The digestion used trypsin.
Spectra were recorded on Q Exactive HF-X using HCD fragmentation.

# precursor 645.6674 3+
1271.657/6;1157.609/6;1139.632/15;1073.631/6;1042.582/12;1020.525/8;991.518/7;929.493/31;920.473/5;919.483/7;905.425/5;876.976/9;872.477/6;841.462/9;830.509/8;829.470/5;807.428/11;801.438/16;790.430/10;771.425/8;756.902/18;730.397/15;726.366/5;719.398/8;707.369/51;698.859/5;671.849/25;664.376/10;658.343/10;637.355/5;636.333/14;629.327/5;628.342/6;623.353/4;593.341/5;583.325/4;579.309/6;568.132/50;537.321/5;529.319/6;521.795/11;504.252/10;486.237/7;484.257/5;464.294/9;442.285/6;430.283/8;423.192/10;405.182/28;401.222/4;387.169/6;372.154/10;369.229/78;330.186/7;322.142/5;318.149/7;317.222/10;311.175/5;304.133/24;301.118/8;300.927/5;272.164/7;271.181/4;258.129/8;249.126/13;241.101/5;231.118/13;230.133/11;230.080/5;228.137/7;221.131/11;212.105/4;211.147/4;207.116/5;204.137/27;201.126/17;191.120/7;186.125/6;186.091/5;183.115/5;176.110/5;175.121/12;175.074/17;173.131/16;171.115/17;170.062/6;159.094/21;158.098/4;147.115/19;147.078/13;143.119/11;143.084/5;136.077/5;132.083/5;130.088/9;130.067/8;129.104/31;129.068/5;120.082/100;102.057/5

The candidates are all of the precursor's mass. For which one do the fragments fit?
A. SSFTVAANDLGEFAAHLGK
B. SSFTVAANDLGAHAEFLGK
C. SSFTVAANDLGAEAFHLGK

Answer: B
Per candidate, the matched b and y ions number 18 for A, 23 for B and 20 for C.

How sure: 0.99
Identified fragments:
147.115  y1
204.137  y2
317.222  y3
464.294  y4
593.341  y5
664.376  y6
801.438  y7
401.222  y7 2+
872.477  y8
929.493  y9
1042.582  y10
521.795  y10 2+
1157.609  y11
579.309  y11 2+
1271.657  y12
636.333  y12 2+
671.849  y13 2+
707.369  y14 2+
756.902  y15 2+
807.428  y16 2+
175.074  b2
322.142  b3
423.192  b4
129.104  y1-H2O
130.088  y1-NH3
186.125  y2-H2O
698.859  y14-NH3 2+
304.133  b3-H2O
405.182  b4-H2O
504.252  b5-H2O
147.078  a2
129.068  int GA
143.084  int AA
143.119  int VA-CO
171.115  int VA
173.131  int TV-CO
183.115  int TV-H2O
186.091  int AN
201.126  int TV
221.131  int FT-CO
230.080  int ND
231.118  int FT-H2O
249.126  int FT
272.164  int TVA
301.118  int AND
372.154  int AAND
102.057  imm. E
120.082  imm. F